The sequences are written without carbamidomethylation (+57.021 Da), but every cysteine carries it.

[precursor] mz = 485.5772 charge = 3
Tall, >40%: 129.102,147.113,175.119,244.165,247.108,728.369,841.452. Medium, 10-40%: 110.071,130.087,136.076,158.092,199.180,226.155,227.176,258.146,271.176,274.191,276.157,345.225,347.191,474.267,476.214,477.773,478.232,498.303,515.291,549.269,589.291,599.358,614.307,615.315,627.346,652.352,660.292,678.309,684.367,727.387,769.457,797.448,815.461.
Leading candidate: GALTACSAAHGPVSR
Probability correct: 60%
Observed mass: 1453.710 Da
Marked peaks: 175.119 y1, 258.146 y5^2, 158.092 y1-NH3, 515.291 y5, 110.071 imm H, 652.352 y6
Apparently also in the isolation window: LLRDEGLR (2+), giving 227.176 b2, 345.225 y3, 474.267 y4, 498.303 b4, 589.291 y5, 627.346 b5, 684.367 b6, 797.448 b7

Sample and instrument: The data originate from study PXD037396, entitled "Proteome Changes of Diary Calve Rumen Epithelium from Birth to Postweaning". The biological source of the sample is Bos taurus. Sample details: strain: Holstein; material: rumen epithelium. The digestion used trypsin. For these measurements the instrument was Q Exactive HF and fragmentation was done by HCD.